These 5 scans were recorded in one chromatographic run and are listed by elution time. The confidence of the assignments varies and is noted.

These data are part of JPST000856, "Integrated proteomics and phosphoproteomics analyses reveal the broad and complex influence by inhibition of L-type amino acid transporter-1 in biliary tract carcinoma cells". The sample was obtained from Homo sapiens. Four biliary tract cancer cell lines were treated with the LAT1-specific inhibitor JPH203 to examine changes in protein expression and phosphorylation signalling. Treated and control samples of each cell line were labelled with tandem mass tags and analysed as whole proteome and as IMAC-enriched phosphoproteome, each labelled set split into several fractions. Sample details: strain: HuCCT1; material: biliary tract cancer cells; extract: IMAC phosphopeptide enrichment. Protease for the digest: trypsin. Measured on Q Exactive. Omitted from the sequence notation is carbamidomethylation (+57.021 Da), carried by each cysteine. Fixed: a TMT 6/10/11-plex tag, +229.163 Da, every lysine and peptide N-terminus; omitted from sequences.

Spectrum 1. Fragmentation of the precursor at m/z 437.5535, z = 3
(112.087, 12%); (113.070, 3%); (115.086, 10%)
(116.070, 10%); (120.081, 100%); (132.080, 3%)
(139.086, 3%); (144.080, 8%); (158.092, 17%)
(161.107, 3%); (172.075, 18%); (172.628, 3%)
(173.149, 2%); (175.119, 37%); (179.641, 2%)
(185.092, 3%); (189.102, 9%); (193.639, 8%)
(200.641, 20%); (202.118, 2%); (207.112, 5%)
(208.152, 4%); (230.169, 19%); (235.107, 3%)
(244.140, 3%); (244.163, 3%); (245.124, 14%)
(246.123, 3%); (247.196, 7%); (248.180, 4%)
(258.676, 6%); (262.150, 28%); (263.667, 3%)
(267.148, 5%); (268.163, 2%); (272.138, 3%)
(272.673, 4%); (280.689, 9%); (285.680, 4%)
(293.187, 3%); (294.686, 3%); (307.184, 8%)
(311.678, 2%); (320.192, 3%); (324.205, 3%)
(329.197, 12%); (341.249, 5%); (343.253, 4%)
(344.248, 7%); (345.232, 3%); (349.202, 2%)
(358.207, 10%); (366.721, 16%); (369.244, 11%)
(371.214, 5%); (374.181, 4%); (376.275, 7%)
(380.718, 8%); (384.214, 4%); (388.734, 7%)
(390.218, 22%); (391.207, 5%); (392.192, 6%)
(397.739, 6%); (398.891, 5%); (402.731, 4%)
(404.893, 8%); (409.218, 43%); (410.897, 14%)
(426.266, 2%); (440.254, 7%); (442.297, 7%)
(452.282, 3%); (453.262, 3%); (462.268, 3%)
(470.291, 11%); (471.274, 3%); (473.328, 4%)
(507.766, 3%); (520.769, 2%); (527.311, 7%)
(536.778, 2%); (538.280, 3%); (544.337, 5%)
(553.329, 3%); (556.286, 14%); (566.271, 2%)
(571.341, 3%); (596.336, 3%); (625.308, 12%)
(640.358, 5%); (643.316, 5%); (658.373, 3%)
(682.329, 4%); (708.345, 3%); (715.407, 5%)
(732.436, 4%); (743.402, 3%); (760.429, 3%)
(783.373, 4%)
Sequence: RTT(+79.97)SFFSR [weak, 55%]; or RTTS(+79.97)FFSR [very weak, 35%]; or RT(+79.97)TSFFSR [very weak, 5%]
Peak identities, taking the likeliest candidate: 112.087 imm R-NH3 | 120.081 imm F | 158.092 y1-NH3 | 175.119 y1 | 193.639 b1²⁺ | 207.112 int SF-CO | 230.169 tag ion | 235.107 int SF | 244.140 y2-H2O | 244.163 b2²⁺ | 245.124 y2-NH3 | 262.150 y2 | 285.680 b3-H3PO4²⁺ | 329.197 b4-H3PO4²⁺ | 391.207 y3-H2O | 392.192 y3-NH3 | 402.731 b5-H3PO4²⁺ | 404.893 p-H3PO4³⁺ | 409.218 y3 | 470.291 b2-NH3 | 538.280 y4-H2O | 556.286 y4 | 625.308 y5-H2O | 643.316 y5

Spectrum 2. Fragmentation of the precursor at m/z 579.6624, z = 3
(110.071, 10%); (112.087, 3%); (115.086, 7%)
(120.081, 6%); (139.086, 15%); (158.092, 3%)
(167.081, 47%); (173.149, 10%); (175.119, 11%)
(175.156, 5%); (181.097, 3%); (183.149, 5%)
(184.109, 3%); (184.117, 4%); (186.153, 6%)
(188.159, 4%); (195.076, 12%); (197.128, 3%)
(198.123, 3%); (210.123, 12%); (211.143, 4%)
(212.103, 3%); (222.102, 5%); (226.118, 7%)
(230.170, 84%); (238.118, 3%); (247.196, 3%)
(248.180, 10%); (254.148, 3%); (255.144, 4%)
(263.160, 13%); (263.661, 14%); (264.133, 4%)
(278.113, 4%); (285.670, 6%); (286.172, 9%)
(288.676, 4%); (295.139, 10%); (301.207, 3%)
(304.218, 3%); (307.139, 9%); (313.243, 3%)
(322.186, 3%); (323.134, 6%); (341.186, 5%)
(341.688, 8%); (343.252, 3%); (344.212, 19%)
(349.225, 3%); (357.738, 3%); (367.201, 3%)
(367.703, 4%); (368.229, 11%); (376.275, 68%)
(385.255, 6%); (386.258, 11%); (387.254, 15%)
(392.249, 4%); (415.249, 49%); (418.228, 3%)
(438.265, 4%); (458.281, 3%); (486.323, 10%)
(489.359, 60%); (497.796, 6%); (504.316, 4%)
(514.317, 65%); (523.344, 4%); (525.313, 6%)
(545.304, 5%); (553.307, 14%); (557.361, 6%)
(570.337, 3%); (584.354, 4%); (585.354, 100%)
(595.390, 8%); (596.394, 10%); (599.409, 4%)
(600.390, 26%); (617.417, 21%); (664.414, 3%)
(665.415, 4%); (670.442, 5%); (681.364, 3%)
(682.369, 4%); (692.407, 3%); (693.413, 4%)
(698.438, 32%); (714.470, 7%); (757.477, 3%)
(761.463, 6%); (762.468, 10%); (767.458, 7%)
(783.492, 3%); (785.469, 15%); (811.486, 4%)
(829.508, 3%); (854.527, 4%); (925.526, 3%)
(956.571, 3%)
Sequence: NAVALSAS(+79.97)PQLK [very strong, 99%]
Elemental formula: C68[13C]8H132N17[15N]2O24P | Theoretical neutral mass: 1735.9639 Da | Precursor mass error: +0.8 ppm | Share of listed intensity explained: 57%
Peak identities: 198.123 int PQ-CO | 226.118 int PQ | 230.170 tag ion | 344.212 b1 | 349.225 y4-NH3²⁺ | 357.738 y4²⁺ | 376.275 y1 | 387.254 a2 | 392.249 y5-H3PO4²⁺ | 415.249 b2 | 486.323 a3 | 489.359 y2 | 514.317 b3 | 557.361 a4 | 585.354 b4 | 599.409 y3-H2O | 600.390 y3-NH3 | 617.417 y3 | 670.442 a5 | 698.438 b5 | 714.470 y4 | 757.477 a6 | 767.458 b6-H2O | 783.492 y5-H3PO4 | 785.469 b6 | 854.527 y6-H3PO4 | 925.526 b8-H3PO4

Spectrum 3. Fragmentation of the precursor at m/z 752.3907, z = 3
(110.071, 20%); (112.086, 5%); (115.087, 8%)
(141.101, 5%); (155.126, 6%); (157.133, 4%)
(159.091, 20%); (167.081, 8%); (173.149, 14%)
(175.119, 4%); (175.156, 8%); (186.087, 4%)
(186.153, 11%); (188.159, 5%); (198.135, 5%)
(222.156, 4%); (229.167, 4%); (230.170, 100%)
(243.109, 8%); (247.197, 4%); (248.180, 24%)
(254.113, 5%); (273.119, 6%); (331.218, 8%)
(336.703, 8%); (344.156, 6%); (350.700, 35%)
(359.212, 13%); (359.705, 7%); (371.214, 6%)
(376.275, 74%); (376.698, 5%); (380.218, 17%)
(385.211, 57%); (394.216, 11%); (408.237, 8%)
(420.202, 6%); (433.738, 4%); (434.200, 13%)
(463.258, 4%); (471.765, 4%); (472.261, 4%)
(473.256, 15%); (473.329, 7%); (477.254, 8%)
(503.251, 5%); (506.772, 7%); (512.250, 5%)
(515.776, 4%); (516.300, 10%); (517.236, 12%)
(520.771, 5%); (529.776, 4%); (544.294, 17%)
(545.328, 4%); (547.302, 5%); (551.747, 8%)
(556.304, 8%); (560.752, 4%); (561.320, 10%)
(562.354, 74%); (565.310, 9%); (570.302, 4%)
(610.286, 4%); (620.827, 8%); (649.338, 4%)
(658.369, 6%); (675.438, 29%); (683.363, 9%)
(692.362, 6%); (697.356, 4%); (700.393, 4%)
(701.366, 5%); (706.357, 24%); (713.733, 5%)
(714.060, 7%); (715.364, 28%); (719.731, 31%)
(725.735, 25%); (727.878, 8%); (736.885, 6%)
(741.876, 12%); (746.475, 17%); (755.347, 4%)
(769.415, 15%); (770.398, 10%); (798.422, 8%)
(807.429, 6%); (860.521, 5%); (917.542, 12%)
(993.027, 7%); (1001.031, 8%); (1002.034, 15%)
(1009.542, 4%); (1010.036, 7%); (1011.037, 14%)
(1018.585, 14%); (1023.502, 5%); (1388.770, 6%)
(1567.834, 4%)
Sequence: ENARS(+79.97)PSSVTGNALWK [very strong, 99%]
Elemental formula: C89[13C]8H158N25[15N]2O32P | Theoretical neutral mass: 2254.1513 Da | Precursor mass error: -0.5 ppm | Share of listed intensity explained: 60%
Peak identities: 112.086 imm R-NH3 | 159.091 imm W | 186.087 int NA | 230.170 tag ion | 243.109 int GNA | 273.119 int TGN | 331.218 a1 | 344.156 int TGNA | 350.700 b4²⁺ | 359.212 b1 | 376.275 y1 | 385.211 b5-H3PO4²⁺ | 433.738 b6-H3PO4²⁺ | 434.200 b5²⁺ | 473.256 b2 | 477.254 b7-H3PO4²⁺ | 516.300 a3 | 517.236 b7-H2O²⁺ | 520.771 b8-H3PO4²⁺ | 544.294 b3 | 545.328 y2-NH3 | 560.752 b8-H2O²⁺ | 562.354 y2 | 570.302 b9-H3PO4²⁺ | 610.286 b9-H2O²⁺ | 620.827 b10-H3PO4²⁺ | 649.338 b11-H3PO4²⁺ | 675.438 y3 | 683.363 b4-NH3 | 700.393 b4 | 706.357 b12-H3PO4²⁺ | 719.731 p-H3PO4³⁺ | 741.876 b13-H3PO4²⁺ | 746.475 y4 | 755.347 b12²⁺ | 769.415 b5-H3PO4 | 798.422 b14-H3PO4²⁺ | 860.521 y5 | 917.542 y6 | 1018.585 y7 | 1388.770 y11

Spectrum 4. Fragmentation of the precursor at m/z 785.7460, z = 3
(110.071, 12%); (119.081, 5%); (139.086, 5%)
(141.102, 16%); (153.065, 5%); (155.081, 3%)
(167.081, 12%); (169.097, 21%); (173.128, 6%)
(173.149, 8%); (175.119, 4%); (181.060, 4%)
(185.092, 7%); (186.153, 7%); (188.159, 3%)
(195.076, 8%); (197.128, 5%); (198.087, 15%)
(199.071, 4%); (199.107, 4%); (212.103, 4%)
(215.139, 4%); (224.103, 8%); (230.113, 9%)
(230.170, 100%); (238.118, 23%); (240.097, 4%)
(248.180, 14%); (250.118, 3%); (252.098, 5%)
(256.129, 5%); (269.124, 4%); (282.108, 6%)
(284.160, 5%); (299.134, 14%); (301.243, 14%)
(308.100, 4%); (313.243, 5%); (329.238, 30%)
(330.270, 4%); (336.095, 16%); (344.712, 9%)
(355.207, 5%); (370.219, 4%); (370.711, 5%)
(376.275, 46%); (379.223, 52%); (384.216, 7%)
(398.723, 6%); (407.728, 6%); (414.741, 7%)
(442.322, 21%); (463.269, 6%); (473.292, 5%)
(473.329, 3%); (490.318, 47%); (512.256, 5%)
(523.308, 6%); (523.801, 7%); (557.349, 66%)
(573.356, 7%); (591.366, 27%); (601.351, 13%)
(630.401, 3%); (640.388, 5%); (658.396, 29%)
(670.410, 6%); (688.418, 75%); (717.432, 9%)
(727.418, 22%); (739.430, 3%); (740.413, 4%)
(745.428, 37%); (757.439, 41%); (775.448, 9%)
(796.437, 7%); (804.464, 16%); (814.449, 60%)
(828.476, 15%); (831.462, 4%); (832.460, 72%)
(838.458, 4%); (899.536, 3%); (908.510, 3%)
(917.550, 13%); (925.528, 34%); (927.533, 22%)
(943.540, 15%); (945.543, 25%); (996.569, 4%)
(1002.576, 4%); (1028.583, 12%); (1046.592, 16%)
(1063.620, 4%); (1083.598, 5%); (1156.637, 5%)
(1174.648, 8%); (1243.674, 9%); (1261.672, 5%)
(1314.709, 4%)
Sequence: VLDTSSLTQSAPAS(+79.97)PTNK [very strong, 99%]
Elemental formula: C92[13C]8H170N23[15N]2O37P | Theoretical neutral mass: 2354.2136 Da | Precursor mass error: +1.1 ppm | Share of listed intensity explained: 78%
Peak identities: 141.102 int AP-CO | 169.097 int AP | 197.128 int LT-H2O | 199.107 int PT | 212.103 int TQ-H2O | 215.139 int LT | 230.113 int TQ | 230.170 tag ion | 238.118 int SAP-H2O | 256.129 int SAP | 301.243 a1 | 329.238 b1 | 336.095 int PAS(+79.97) | 344.712 y4²⁺ | 376.275 y1 | 379.223 y5-H3PO4²⁺ | 414.741 y6-H3PO4²⁺ | 442.322 b2 | 463.269 y7-H3PO4²⁺ | 473.292 y2-NH3 | 490.318 y2 | 512.256 y7²⁺ | 557.349 b3 | 573.356 y3-H2O | 591.366 y3 | 630.401 a4 | 640.388 b4-H2O | 658.396 b4 | 670.410 y4-H2O | 688.418 y4 | 717.432 a5 | 727.418 b5-H2O | 745.428 b5 | 757.439 y5-H3PO4 | 804.464 a6 | 814.449 b6-H2O | 828.476 y6-H3PO4 | 832.460 b6 | 917.550 a7 | 925.528 y7-H3PO4 | 927.533 b7-H2O | 945.543 b7 | 996.569 y8-H3PO4 | 1028.583 b8-H2O | 1046.592 b8 | 1083.598 y9-H3PO4 | 1156.637 b9-H2O | 1174.648 b9 | 1243.674 b10-H2O | 1261.672 b10 | 1314.709 b11-H2O

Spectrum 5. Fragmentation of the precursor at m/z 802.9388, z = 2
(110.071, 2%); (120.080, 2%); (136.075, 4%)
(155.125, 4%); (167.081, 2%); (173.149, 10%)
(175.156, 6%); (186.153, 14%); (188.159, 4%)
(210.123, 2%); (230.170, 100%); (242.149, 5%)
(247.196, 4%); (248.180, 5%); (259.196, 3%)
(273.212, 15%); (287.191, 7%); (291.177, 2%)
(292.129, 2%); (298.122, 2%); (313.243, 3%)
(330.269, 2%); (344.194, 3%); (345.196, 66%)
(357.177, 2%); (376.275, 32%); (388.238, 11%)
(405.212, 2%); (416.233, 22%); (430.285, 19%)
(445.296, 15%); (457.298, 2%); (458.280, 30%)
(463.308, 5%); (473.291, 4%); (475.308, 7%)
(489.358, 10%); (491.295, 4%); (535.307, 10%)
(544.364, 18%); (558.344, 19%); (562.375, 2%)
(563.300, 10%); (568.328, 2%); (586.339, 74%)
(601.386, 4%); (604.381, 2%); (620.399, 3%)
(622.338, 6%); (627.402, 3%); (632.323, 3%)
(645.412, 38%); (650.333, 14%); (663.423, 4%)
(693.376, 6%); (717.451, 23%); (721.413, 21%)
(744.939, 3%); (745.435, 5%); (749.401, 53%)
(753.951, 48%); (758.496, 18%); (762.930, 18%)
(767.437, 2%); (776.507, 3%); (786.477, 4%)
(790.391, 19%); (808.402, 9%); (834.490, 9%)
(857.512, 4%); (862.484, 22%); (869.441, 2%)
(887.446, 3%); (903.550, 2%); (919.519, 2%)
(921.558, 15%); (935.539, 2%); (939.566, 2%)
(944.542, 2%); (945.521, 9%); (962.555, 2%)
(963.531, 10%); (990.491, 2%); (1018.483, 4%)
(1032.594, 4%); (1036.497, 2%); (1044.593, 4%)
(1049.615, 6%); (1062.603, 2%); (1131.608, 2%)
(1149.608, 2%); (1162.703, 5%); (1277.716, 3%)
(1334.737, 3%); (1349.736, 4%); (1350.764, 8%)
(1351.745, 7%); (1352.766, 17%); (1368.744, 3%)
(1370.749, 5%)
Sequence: DLQYITVS(+79.97)K [strong, 95%]
Elemental formula: C64[13C]8H120N13[15N]2O23P | Theoretical neutral mass: 1603.8628 Da | Precursor mass error: +0.1 ppm | Share of listed intensity explained: 60%
Peak identities: 136.075 imm Y | 230.170 tag ion | 242.149 int LQ | 292.129 int QY | 345.196 b1 | 376.275 y1 | 405.212 int LQY | 430.285 a2 | 445.296 y2-H3PO4 | 458.280 b2 | 544.364 y3-H3PO4 | 558.344 a3 | 568.328 b3-H2O | 586.339 b3 | 645.412 y4-H3PO4 | 749.401 b4 | 753.951 p-H3PO4²⁺ | 758.496 y5-H3PO4 | 834.490 a5 | 862.484 b5 | 921.558 y6-H3PO4 | 935.539 a6 | 945.521 b6-H2O | 963.531 b6 | 1044.593 b7-H2O | 1049.615 y7-H3PO4 | 1062.603 b7 | 1162.703 y8-H3PO4